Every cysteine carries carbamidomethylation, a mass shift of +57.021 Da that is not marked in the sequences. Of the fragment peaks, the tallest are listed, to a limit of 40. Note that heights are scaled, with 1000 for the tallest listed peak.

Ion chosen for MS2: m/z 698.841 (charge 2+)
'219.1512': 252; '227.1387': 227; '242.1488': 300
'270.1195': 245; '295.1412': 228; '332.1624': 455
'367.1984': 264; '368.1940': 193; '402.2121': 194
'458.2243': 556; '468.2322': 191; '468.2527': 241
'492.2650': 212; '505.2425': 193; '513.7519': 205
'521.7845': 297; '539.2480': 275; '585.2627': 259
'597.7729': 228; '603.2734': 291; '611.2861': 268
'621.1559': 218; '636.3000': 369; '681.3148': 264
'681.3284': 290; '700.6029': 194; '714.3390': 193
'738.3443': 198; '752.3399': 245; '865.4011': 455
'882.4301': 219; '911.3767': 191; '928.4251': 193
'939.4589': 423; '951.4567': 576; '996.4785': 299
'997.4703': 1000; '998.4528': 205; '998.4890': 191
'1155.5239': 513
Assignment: no peptide assigned

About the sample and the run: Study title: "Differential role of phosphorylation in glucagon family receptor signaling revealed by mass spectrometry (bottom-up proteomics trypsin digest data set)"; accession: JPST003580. This sample is of Homo sapiens origin. Protein digestion was performed with trypsin.